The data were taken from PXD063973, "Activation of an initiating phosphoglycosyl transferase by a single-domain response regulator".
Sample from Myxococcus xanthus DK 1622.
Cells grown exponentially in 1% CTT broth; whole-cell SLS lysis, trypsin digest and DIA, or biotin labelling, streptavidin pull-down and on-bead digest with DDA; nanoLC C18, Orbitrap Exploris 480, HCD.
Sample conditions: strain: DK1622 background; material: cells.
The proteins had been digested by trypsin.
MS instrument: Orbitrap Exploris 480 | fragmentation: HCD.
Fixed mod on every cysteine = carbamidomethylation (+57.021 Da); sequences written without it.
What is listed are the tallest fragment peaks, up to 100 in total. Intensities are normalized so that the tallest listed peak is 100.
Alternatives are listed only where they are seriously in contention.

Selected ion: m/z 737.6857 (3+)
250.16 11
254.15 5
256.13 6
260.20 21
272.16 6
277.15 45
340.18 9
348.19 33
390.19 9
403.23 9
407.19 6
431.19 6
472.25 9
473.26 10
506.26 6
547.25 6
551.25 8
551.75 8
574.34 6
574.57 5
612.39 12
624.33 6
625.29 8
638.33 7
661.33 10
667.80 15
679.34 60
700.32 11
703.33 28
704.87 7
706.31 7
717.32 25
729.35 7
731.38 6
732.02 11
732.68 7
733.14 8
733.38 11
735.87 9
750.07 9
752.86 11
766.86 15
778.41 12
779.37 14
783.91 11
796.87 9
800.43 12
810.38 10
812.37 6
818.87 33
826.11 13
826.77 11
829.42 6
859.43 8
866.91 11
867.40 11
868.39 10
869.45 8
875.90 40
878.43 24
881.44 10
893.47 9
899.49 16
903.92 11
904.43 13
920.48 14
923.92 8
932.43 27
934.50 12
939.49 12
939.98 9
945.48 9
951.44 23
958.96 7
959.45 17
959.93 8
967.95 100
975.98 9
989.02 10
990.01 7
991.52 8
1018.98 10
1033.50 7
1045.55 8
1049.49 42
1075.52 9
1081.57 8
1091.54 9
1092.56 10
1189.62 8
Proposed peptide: LYAINPEAGYFGVVPGTNYK with a calcium ion in place of two protons (+37.947 Da); the site is not settled (uncertain, 40%); something else (uncertain, 60%)
Measured neutral mass: 2210.035 Da
Fragment annotation: 679.34 y6, 340.18 y6²⁺, 778.41 y7, 934.50 y9, 1081.57 y10, 818.87 y15²⁺, 875.90 y16²⁺, 932.43 y17²⁺, 967.95 y18²⁺, 1049.49 y19²⁺, 277.15 b2, 348.19 b3, 407.19 y3-NH3, 661.33 y6-H2O, 923.92 y17-NH3²⁺, 958.96 y18-H2O²⁺, 959.45 y18-NH3²⁺, 732.02 parent-NH3³⁺, 254.15 internal VPG, 256.13 internal PGT